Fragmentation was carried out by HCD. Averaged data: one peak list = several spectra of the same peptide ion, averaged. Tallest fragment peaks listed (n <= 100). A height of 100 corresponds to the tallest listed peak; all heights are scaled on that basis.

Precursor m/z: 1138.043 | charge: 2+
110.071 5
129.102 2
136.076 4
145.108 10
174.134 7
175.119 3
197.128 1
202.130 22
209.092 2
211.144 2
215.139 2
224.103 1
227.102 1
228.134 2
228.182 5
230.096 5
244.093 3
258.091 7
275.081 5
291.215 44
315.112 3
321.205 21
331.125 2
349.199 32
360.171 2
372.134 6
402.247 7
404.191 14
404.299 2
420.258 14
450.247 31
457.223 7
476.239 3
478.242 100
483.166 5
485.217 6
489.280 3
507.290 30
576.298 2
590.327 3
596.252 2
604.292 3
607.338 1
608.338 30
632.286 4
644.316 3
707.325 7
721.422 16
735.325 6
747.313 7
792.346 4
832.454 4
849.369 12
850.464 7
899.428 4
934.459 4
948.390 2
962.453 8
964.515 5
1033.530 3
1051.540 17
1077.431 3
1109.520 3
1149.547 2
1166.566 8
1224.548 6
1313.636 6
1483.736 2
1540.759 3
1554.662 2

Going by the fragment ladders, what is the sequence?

The precursor sits at m/z 1138.043 with charge 2+, so the neutral mass is 2274.071 Da.

We read the y series from the C-terminus, starting from water plus a proton (19.018):
y1 291.215: +272.197 = K(+144.10)
y2 420.258: +129.043 = E
y3 507.290: +87.032 = S
y4 608.338: +101.048 = T
y5 721.422: +113.084 = L/I
y6 850.464: +129.042 = E
y7 964.515: +114.051 = N
y8 1051.540: +87.025 = S
y9 1166.566: +115.026 = D
y10 1313.636: +147.070 = F
y12 1483.736: +170.100 = a gap, perhaps A + V, or G + L/I
y13 1540.759: +57.023 = G
Interval from the last y ion to the full peptide (MH+): 734.32 = an unassigned stretch

b ions, from the N-terminus, starting at a proton (1.007):
b1 202.130: +201.123 = G with the terminal +144.10
b2 349.199: +147.069 = F
b3 478.242: +129.043 = E
b5 735.325: +257.083 = a gap, perhaps E + Q
b6 792.346: +57.021 = G
b7 849.369: +57.023 = G
b8 962.453: +113.084 = L/I
b9 1109.520: +147.067 = F
b10 1224.548: +115.028 = D
b(n) 1554.662: +330.114 = an unassigned stretch

What the steps support is (itraq4)-GFE{257.083}GGLFDSNELTSEK(itraq4); they leave the rest open. I and L are not distinguished.

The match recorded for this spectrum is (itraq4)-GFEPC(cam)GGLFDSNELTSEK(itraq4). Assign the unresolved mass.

The gap of 257.083 is PC(cam), calculated 257.083.
Whole peptide: calculated 2274.072 Da, measured 2274.071.

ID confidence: almost certain, 99%
Peak annotations: 145.108 tag ion; 174.134 a1; 197.128 int LT-18; 202.130 b1; 209.092 int EP-18; 215.139 int LT; 227.102 int EP; 228.134 int GGL; 230.096 int PC(cam)-28; 244.093 int NE; 258.091 int PC(cam); 275.081 int C(cam)GG; 291.215 y1; 315.112 int PC(cam)G; 321.205 a2; 331.125 int SNE; 349.199 b2; 372.134 int PC(cam)GG; 402.247 y2-18; 420.258 y2; 450.247 a3; 478.242 b3; 485.217 int PC(cam)GGL; 489.280 y3-18; 507.290 y3; 590.327 y4-18; 608.338 y4; 632.286 int PC(cam)GGLF; 707.325 a5; 721.422 y5; 735.325 b5; 792.346 b6; 832.454 y6-18; 849.369 b7; 850.464 y6; 899.428 y15^2; 934.459 a8; 962.453 b8; 964.515 y7; 1033.530 y8-18; 1051.540 y8; 1109.520 b9; 1149.547 y9-17; 1166.566 y9; 1224.548 b10; 1313.636 y10; 1483.736 y12; 1540.759 y13; 1554.662 b13